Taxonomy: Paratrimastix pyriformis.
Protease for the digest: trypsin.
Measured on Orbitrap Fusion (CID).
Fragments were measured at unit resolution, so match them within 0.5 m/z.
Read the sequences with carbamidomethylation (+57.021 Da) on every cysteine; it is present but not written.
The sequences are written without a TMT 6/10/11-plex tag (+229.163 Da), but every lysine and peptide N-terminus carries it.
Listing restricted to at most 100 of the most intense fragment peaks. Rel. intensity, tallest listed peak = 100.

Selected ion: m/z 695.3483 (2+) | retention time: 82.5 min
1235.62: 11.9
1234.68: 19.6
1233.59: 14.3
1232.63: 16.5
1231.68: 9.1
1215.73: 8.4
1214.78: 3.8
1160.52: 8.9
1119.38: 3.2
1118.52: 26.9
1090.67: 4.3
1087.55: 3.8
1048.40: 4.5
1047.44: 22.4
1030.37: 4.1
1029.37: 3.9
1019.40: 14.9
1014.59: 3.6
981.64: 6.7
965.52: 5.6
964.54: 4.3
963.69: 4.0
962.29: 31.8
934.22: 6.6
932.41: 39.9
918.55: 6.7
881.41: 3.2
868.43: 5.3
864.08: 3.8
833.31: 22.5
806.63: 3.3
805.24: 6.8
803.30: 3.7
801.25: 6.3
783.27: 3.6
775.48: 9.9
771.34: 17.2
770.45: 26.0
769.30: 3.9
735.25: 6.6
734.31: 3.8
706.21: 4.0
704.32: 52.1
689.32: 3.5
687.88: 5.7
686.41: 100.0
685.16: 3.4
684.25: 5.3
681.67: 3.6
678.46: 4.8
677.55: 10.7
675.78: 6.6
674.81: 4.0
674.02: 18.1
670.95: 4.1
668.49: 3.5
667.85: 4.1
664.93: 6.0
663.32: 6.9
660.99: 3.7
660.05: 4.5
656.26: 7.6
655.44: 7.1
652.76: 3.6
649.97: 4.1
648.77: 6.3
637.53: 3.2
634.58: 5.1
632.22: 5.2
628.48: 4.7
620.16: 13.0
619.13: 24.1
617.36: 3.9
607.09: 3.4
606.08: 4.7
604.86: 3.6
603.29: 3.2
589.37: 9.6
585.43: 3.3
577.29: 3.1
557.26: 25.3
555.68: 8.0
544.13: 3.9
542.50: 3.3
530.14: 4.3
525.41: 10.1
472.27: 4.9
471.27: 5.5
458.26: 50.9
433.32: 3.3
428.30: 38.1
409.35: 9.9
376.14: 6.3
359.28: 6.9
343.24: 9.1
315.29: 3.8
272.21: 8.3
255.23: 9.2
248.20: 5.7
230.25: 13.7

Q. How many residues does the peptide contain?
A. 10 amino acid residues.

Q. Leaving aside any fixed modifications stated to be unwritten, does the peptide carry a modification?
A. The answer is no.

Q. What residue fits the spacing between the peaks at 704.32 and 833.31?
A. Gap: 128.99 | Match: glutamate (E) | Residue mass: 129.04

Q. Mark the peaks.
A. 272.21 y2 +PR; 428.30 y4 +GV; 557.26 y5 +E; 932.41 y8 +MDE; 1047.44 y9 +D; 343.24 b1 +L; 458.26 b2 +D; 589.37 b3 +M; 704.32 b4 +D; 833.31 b5 +E; 962.29 b6 +E; 1019.40 b7 +G; 1118.52 b8 +V; 783.27 y7-H2O; 1029.37 y9-H2O; 1030.37 y9-NH3; 315.29 a1; 1048.40 y9 M+1; 1119.38 b8 M+1

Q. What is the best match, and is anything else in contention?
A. LDMDEEGVPR
Chance of being right: 0.99
Not ruled out: n/a

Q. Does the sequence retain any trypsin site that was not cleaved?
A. The peptide contains none.

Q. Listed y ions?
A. y2, y4, y5, y8 and y9.

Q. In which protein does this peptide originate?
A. cyclin-dependent kinase (PAPYR_7368, A0ABQ8UHM5), residues 52 to 61.

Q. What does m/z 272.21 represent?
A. What appears at m/z 272.21 is y2, namely the last 2 residues (PR), charge 1+.